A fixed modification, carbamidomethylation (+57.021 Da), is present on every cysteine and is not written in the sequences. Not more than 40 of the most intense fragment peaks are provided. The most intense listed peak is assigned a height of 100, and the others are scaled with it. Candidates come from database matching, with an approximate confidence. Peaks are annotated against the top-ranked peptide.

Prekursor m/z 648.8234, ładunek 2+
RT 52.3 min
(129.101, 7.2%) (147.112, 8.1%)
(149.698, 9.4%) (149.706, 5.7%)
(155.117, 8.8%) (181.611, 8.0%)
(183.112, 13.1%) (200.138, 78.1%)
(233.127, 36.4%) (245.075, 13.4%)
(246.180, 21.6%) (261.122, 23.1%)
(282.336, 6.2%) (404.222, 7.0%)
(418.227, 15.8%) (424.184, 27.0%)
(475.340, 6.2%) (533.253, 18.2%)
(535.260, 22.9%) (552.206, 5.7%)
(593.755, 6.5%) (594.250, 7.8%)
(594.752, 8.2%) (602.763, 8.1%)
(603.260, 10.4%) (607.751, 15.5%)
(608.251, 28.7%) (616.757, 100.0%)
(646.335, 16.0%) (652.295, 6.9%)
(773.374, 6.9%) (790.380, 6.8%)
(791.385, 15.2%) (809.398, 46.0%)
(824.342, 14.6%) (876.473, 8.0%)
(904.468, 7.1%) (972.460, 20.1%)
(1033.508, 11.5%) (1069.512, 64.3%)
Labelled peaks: [(129.101, "y1-H2O"), (147.112, "y1"), (200.138, "a2"), (233.127, "PY-CO internal"), (246.180, "y2"), (261.122, "PY internal"), (418.227, "y4"), (424.184, "PYY internal"), (533.253, "y5"), (535.260, "y9++"), (646.335, "y6"), (652.295, "PYYID internal"), (791.385, "y7-H2O"), (809.398, "y7"), (972.460, "y8"), (1069.512, "y9")]
Interpretation: NLPYYIDGDVK
Assignment confidence: firm
Precursor error: -5.8 ppm
Bond coverage: 8 of 10
Peptide ends: one end was not made by the enzyme
Stretches of unproven order: N1-L2, G8-D9

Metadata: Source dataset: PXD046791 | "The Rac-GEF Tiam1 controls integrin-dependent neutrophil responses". The sample analysed here came from Mus musculus. Sample conditions: material: neutrophils; treatment: fMLP; bait GST-Rac1-G15A; extract: GST-Rac1-G15A pull-down, high-pH reversed-phase fractions. The enzyme used for digestion was trypsin. Spectra were acquired by HCD fragmentation; the instrument was Orbitrap Fusion Lumos.